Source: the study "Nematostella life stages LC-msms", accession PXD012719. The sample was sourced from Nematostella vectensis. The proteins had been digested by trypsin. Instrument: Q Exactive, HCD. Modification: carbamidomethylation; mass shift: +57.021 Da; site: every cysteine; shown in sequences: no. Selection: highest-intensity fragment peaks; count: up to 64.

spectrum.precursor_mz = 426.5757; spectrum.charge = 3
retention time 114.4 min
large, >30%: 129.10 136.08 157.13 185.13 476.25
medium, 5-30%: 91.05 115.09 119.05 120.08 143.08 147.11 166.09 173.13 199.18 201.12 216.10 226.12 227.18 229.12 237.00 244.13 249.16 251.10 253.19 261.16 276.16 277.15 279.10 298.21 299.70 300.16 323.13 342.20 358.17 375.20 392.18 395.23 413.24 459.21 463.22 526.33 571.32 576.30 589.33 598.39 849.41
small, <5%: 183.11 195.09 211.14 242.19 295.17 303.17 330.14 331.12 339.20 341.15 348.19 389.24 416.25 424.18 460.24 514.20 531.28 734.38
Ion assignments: 147.11 y1 | 261.16 y2 | 375.20 y3 | 476.25 y4 | 589.33 y5 | 295.17 y5 2+ | 185.13 b2 | 298.21 b3 | 526.33 b5 | 129.10 y1-H2O | 244.13 y2-NH3 | 358.17 y3-NH3 | 571.32 y5-H2O | 734.38 y6-H2O | 849.41 y7-H2O | 157.13 a2 | 199.18 internal LL-CO | 201.12 internal LD-CO | 216.10 internal TN | 227.18 internal LL | 229.12 internal LD | 249.16 internal YL-CO | 251.10 internal DY-CO | 277.15 internal YL | 279.10 internal DY | 330.14 internal TNN | 342.20 internal LLD | 392.18 internal LDY | 413.24 internal ALLD | 136.08 Y immonium
Peptide call: LALLDYLTNNK
ID confidence: very high
Modifications: none; Calculated mass: 1276.7027 Da; Precursor error: +2.0 ppm; Precursor neutral mass: 1276.705 Da; Specificity: one end was not made by the enzyme